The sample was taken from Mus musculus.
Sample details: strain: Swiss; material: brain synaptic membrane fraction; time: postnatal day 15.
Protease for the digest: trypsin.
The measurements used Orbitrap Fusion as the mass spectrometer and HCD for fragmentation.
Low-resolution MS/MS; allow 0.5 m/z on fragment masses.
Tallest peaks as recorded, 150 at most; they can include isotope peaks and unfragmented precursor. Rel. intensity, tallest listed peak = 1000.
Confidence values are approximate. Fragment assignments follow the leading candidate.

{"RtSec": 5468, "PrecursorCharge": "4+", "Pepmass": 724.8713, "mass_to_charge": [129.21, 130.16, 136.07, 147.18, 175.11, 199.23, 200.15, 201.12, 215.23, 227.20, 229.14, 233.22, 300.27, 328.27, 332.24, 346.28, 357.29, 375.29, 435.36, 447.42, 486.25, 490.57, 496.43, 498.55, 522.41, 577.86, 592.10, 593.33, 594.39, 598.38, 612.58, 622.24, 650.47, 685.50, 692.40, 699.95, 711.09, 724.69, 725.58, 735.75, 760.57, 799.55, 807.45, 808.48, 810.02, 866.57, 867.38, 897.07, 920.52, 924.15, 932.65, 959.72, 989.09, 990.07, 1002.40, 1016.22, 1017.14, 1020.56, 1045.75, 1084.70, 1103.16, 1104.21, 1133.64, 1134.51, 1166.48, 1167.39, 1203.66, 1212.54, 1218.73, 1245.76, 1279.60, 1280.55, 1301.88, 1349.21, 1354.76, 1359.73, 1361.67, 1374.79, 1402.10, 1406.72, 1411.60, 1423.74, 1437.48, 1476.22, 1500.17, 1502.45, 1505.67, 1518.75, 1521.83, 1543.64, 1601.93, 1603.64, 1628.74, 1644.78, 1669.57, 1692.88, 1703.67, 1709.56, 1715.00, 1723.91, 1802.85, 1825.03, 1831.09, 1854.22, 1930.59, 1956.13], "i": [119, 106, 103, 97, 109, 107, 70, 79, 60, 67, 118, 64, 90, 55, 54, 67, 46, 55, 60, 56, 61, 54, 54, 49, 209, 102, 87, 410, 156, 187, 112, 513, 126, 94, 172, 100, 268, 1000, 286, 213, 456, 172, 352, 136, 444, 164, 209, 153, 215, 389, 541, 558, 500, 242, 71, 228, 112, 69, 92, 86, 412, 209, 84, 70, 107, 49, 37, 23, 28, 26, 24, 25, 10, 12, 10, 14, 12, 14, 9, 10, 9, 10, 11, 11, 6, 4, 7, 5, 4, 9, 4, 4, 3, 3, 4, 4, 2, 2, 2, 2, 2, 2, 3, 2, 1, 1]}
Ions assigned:
435.36  y3 +LFR
522.41  y4 +S
593.33  y5 +A
692.40  y6 +V
807.45  y7 +D
920.52  y8 +L
1218.73  y11 +NAL
799.55  y14^2 +HIE
650.47  b12^2
897.07  b16^2
598.38  b16^3
932.65  b17^2 +A
622.24  b17^3
989.09  b18^2 +L
1045.75  b19^2 +L
1103.16  b20^2 +D
735.75  b20^3
175.11  y1 or b2
594.39  y5+i
808.48  y7+i
Best hit: SSTETDSHRLGQHIENALLDVASLFR
Match confidence: fairly high
Mods: none
Formula: C123H198N38O43
Calculated mass: 2895.4475 Da
Matched intensity: 39%
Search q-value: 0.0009
Protein match: Palmitoyl thioesterase CPT1C (Cpt1c, Q8BGD5)
Neutral mass: 2895.456 Da
Order not fixed by the main ion series: S1-Q12, H13-E15, L24-R26